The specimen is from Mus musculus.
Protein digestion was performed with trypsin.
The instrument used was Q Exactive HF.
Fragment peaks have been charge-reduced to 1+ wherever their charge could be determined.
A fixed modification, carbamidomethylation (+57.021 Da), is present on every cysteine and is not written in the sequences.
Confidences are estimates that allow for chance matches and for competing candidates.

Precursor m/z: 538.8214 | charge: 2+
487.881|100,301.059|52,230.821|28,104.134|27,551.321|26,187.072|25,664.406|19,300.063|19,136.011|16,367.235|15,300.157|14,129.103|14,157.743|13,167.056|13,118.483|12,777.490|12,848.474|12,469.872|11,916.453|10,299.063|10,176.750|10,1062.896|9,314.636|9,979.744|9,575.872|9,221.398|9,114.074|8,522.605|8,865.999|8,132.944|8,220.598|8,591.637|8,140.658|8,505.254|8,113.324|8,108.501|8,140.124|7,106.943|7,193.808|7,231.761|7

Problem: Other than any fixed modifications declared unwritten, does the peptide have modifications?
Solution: None to report.

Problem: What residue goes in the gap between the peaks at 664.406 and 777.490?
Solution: The residue matching the gap of 113.084 is leucine or isoleucine (L/I), residue mass 113.084.

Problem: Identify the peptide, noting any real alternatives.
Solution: EGIILFKEK [0.99]

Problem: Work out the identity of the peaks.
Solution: 129.10 (y1-H2O) | 187.07 (b2) | 300.16 (b3) | 551.32 (y4) | 664.41 (y5) | 777.49 (y6)

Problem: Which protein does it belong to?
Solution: Lupus La protein homolog (Ssb, P32067), residues 269 to 277.

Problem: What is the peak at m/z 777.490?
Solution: The ion y6 accounts for m/z 777.490: the last 6 residues (ILFKEK), charge 1+.